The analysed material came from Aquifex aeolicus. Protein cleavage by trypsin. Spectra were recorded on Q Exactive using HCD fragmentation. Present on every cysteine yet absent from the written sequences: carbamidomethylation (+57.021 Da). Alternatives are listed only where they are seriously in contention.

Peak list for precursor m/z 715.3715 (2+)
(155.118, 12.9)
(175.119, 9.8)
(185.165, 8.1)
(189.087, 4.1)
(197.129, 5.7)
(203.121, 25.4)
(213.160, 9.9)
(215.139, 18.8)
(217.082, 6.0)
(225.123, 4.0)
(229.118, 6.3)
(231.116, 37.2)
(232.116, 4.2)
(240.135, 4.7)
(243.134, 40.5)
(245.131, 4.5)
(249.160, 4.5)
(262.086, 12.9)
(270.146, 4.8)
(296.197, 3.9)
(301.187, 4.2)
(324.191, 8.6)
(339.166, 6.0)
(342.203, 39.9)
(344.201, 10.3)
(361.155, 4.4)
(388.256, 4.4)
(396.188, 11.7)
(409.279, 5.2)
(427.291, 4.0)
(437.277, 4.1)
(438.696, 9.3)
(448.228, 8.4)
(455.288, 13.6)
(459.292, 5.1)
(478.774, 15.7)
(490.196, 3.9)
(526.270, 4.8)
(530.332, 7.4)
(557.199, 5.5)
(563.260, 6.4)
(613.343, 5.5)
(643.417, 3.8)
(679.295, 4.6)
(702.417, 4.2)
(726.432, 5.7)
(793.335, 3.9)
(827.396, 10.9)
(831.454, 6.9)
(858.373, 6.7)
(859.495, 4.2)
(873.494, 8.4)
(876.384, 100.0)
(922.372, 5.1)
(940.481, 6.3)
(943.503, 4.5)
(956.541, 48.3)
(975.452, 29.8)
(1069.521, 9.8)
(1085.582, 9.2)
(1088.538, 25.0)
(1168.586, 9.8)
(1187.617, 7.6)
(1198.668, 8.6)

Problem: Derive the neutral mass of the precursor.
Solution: M = (m/z − 1.00728) × 2 = 1428.728 Da.

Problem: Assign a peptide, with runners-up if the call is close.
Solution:
* ELVIVPTDDSWR | 99%

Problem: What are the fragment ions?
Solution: [(876.384, "y7"), (243.134, "b2"), (342.203, "b3"), (975.452, "y8"), (1088.538, "y9"), (215.139, "a2"), (455.288, "b4"), (213.160, "LV internal"), (175.119, "y1"), (438.696, "y7^2"), (324.191, "b3-18"), (448.228, "y3"), (185.165, "LV-28 internal"), (1187.617, "y10"), (858.373, "y7-18"), (563.260, "y4"), (217.082, "TD internal"), (197.129, "VP internal"), (409.279, "VIVP internal"), (437.277, "b4-18"), (189.087, "TD-28 internal"), (427.291, "a4"), (225.123, "b2-18")]
Probably mixed in: VMLEPSEIAALGAK, charge 2, m/z 714.89; its peaks: b2 231.116, b3 344.201, y4 388.256, y5 459.292, y6 530.332, y7 643.417, y10 956.541, y11 1085.582, y12 1198.668